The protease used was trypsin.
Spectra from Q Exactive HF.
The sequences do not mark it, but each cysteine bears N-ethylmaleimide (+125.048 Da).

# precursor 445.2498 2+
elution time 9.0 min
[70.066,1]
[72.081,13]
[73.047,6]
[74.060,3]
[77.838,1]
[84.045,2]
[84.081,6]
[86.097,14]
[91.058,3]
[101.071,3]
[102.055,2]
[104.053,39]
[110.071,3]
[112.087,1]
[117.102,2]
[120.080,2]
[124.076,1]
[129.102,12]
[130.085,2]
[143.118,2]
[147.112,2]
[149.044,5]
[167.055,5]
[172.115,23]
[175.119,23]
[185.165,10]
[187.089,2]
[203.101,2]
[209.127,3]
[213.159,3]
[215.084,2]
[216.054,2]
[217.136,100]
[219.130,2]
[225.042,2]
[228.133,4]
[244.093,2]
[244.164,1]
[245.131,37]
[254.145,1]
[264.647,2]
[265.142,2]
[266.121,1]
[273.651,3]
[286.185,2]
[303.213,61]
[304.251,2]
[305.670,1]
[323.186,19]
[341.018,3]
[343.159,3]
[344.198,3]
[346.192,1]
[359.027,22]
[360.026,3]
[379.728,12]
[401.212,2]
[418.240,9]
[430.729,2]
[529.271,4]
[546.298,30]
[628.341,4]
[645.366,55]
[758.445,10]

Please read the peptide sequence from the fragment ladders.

Given a precursor m/z of 445.2498 and a charge of 2+, the neutral mass equals 888.485 Da.

y-ion ladder, read starting at the C-terminus, from H2O plus a proton (19.018):
y1 175.119: +156.101 = R
y2 303.213: +128.094 = K
y3 418.240: +115.027 = D
y4 546.298: +128.058 = Q
y5 645.366: +99.068 = V
y6 758.445: +113.079 = L/I
What is left from the last y ion to MH+: 131.05 = M

b-ion series, N-terminus onward, starting at 1.007 (a proton):
b2 245.131: +244.124 = maybe F + P, or L/I + M; order not shown
b3 344.198: +99.067 = V

Answer: the peptide is MLVQDKR, with calculated mass 888.485 Da. The steps do not tell L from I, so the letters chosen there are not shown by the ladders.

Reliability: high, 99%
Peaks accounted for: 217.136 = a2 | 303.213 = y2 | 645.366 = y5 | 104.053 = immonium M | 245.131 = b2 | 546.298 = y4 | 175.119 = y1 | 323.186 = y5 2+ | 86.097 = immonium L/I | 72.081 = immonium V | 379.728 = y6 2+ | 758.445 = y6 | 185.165 = int LV-CO | 418.240 = y3 | 84.081 = immonium K-NH3 | 628.341 = y5-NH3 | 228.133 = int VQ | 529.271 = y4-NH3 | 343.159 = int VQD | 273.651 = y4 2+ | 344.198 = b3 | 213.159 = int LV | 101.071 = immonium Q | 265.142 = y4-NH3 2+ | 264.647 = y4-H2O 2+ | 244.093 = int QD | 286.185 = y2-NH3 | 84.045 = immonium Q-NH3 | 401.212 = y3-NH3 | 112.087 = immonium R-NH3